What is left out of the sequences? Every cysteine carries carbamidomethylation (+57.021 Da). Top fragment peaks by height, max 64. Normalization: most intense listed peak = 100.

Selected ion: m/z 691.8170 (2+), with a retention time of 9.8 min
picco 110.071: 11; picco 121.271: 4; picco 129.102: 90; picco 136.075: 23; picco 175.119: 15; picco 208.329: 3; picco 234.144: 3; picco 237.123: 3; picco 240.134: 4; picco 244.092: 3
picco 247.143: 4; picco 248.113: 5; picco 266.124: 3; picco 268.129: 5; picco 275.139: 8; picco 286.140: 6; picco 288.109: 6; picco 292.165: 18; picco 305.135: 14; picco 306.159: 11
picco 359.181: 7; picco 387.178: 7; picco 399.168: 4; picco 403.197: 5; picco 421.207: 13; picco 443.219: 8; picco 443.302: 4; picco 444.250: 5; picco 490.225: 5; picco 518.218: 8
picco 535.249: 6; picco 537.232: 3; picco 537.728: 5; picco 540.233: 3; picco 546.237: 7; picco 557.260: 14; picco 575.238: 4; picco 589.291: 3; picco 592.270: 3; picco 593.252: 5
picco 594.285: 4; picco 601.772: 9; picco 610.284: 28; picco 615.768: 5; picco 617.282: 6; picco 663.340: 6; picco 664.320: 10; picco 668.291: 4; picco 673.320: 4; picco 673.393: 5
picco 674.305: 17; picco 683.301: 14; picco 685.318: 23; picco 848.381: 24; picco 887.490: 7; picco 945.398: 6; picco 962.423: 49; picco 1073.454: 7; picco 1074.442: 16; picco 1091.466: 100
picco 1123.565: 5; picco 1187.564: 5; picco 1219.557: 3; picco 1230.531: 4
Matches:
1. YKENYQNHMR (0.99)
Elemental formula: C59H87N19O18S; Calculated monoisotopic mass: 1381.6197 Da; Error: -0.2 ppm; Backbone bonds with an ion: 9 of 9; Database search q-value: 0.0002; Precursor neutral mass: 1381.619 Da; Order taken from the database: none
Assignments: imm. H 110.071, imm. Y 136.075, y1 175.119, int. EN 244.092, b2-NH3 275.139, b2 292.165, y2 306.159, b3-H2O 403.197, b3 421.207, y3 443.219, b4-NH3 518.218, b4 535.249, y8-H2O++ 537.232, y8-NH3++ 537.728, y4-NH3 540.233, y8++ 546.237, y4 557.260, y9-NH3++ 601.772, y9++ 610.284, y5-NH3 668.291, p-NH3++ 683.301, y5 685.318, y6 848.381, y7-NH3 945.398, y7 962.423, y8-H2O 1073.454, y8-NH3 1074.442, y8 1091.466, y9 1219.557

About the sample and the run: The sample was prepared from Homo sapiens. Experimental condition: material: right atrium biopsy; clinical group: mitral valve regurgitation; fraction: 11. Protease used: trypsin. Instrument and fragmentation method: Q Exactive, HCD.